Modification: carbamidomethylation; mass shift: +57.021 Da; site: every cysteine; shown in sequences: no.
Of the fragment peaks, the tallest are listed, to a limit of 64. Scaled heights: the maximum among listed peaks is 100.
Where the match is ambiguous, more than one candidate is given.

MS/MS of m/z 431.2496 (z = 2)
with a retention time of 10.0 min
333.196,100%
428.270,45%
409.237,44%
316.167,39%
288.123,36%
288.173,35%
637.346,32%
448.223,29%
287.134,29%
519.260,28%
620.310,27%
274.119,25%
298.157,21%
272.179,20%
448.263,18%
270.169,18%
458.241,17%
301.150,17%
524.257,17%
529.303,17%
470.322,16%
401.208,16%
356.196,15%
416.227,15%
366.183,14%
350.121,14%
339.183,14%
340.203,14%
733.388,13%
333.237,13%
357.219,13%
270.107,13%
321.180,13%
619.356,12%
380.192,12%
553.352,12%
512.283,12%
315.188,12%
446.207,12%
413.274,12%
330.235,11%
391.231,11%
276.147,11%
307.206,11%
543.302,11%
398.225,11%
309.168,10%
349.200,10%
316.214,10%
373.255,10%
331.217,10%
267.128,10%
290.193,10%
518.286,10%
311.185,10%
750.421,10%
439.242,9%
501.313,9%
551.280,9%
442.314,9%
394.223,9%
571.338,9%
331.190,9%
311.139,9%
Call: KITADWK
Confidence: 0.98
Close rivals: none
Mods: none | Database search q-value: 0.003 | Observed mass: 860.485 Da | Residues the ladder does not order: W6-K7
Peaks accounted for:
333.196,100% (y2)
428.270,45% (?)
409.237,44% (?)
316.167,39% (y2-NH3)
288.123,36% (internal TAD)
288.173,35% (?)
637.346,32% (?)
448.223,29% (y3)
287.134,29% (?)
519.260,28% (y4)
620.310,27% (y5)
274.119,25% (?)
298.157,21% (?)
272.179,20% (?)
448.263,18% (?)
270.169,18% (?)
458.241,17% (?)
301.150,17% (?)
524.257,17% (?)
529.303,17% (b5)
470.322,16% (?)
401.208,16% (internal ITAD)
356.196,15% (?)
416.227,15% (?)
366.183,14% (?)
350.121,14% (?)
339.183,14% (?)
340.203,14% (?)
733.388,13% (y6)
333.237,13% (?)
357.219,13% (?)
270.107,13% (?)
321.180,13% (?)
619.356,12% (?)
380.192,12% (?)
553.352,12% (?)
512.283,12% (?)
315.188,12% (?)
446.207,12% (?)
413.274,12% (?)
330.235,11% (?)
391.231,11% (?)
276.147,11% (?)
307.206,11% (?)
543.302,11% (?)
398.225,11% (?)
309.168,10% (?)
349.200,10% (?)
316.214,10% (?)
373.255,10% (?)
331.217,10% (?)
267.128,10% (?)
290.193,10% (?)
518.286,10% (?)
311.185,10% (?)
750.421,10% (?)
439.242,9% (?)
501.313,9% (?)
551.280,9% (?)
442.314,9% (?)
394.223,9% (?)
571.338,9% (?)
331.190,9% (?)
311.139,9% (?)

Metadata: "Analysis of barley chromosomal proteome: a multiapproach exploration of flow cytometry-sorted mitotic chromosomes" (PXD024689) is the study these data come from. Sample source (organism): Hordeum vulgare. Sample details: strain: Morex. The digestion used trypsin. What were the spectra measured on? maXis.